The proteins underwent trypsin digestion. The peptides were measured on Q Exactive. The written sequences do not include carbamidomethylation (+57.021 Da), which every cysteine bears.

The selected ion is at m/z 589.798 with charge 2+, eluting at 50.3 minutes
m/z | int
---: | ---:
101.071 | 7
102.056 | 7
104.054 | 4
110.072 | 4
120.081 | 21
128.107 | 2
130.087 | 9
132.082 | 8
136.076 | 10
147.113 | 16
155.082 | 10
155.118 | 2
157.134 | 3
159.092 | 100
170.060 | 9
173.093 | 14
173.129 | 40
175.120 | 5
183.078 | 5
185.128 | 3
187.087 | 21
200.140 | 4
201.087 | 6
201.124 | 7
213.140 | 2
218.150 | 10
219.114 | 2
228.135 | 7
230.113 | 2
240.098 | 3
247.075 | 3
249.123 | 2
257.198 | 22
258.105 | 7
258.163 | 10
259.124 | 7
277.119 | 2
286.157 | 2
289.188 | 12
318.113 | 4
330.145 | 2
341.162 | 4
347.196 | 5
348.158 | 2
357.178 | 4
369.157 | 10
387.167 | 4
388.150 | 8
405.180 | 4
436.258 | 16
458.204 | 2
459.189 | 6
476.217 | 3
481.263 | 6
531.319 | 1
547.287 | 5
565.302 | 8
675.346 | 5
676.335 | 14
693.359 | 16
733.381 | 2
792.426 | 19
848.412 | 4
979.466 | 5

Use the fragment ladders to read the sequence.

The uncharged mass of the precursor at m/z 589.798 (2+) is 1177.581 Da.

y series (read from the C-terminus; start 19.018, water plus a proton):
y1 147.113: +128.095 = K
y2 218.150: +71.037 = A
y3 289.188: +71.038 = A
y4 436.258: +147.070 = F
y5 565.302: +129.044 = E
y6 693.359: +128.057 = Q
y7 792.426: +99.067 = V
Last y -> MH+ (whole peptide): 386.16 = residues not identified by this step

The b series is read from the N-terminus and starts from a proton (1.007):
b2 201.087: +200.080 = a gap (could be A + E, in either order)
b3 387.167: +186.080 = W

Reading, N- to C-terminus: [200.080 Da]WVQEFAAK (unresolved stretches are given as masses).

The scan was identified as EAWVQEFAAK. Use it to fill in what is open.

200.080 Da is EA, whose residues add up to 200.080.
The peptide's calculated mass is 1177.577 Da.

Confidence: 99%
Identified fragments: 159.092 (imm. W); 120.081 (imm. F); 792.426 (y7); 147.113 (y1); 436.258 (y4); 693.359 (y6); 676.335 (y6-NH3); 173.093 (a2); 289.188 (y3); 218.150 (y2); 258.163 (int(WV-CO)); 369.157 (b3-H2O); 130.087 (y1-NH3); 565.302 (y5); 201.124 (y2-NH3); 101.071 (imm. Q); 228.135 (int(VQ)); 102.056 (a1); 201.087 (b2); 183.078 (b2-H2O); 547.287 (y5-H2O); 675.346 (y6-H2O); 357.178 (int(VQE)); 200.140 (y2-H2O); 405.180 (int(QEF)); 387.167 (b3); 476.217 (int(QEFA)); 348.158 (int(EFA)); 330.145 (int(EFA-H2O)); 219.114 (int(FA)); 286.157 (int(WV)); 249.123 (int(EF-CO)); 277.119 (int(EF))